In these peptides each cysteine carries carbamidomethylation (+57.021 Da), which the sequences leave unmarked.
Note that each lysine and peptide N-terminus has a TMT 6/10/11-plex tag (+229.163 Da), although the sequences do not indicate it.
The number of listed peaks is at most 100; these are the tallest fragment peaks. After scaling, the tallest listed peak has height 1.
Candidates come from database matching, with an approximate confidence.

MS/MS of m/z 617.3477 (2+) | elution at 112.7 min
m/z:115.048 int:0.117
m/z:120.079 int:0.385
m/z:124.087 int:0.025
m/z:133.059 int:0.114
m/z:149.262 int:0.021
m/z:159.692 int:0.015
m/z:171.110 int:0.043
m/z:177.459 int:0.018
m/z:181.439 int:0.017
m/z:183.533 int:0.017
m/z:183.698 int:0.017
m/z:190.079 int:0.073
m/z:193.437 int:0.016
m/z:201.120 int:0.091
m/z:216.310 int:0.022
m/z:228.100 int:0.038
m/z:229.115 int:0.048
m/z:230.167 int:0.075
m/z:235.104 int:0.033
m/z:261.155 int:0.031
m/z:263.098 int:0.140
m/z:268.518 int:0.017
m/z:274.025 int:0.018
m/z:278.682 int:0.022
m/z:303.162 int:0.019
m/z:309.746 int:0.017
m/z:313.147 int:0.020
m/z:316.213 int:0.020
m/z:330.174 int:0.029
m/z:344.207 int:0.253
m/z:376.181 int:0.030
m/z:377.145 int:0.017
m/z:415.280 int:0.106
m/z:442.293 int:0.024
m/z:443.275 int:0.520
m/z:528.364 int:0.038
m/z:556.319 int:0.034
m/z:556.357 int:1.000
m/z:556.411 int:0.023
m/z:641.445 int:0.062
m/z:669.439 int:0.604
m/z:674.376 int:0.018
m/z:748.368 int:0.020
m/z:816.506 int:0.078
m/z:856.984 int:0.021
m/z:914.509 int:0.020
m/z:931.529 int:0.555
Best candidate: NVLIFDLGGG (confidence 99%)
Modified residues: only the fixed ones
Chemical formula: C54[13C]4H93N12[15N]O16
Calculated mass: 1232.6968 Da
Precursor error: -12.9 ppm
Intensity explained: 90%
Neutral mass: 1232.681 Da
Assignments: y2-H2O 115.048, imm(F) 120.079, y2 133.059, internal LG 171.110, y3 190.079, internal DL-CO 201.120, internal DL 229.115, intact tag 230.167, internal FD-CO 235.104, internal IF 261.155, internal FD 263.098, y4 303.162, a1 316.213, b1 344.207, internal IFD 376.181, a2 415.280, b2 443.275, a3 528.364, b3 556.357, a4 641.445, b4 669.439, b5 816.506, b6-NH3 914.509, b6 931.529

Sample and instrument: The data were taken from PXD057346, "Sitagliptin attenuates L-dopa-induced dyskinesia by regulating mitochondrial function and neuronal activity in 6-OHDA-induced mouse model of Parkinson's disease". Biological source: Mus musculus. Recorded for this sample: run type: fraction series; material: striatum; mixed conditions: vehicle + L-dopa and sitagliptin + L-dopa; fraction: fraction 11. Digestion protease: trypsin. The peptide ions were fragmented by HCD; the mass spectrometer was Orbitrap Exploris 240.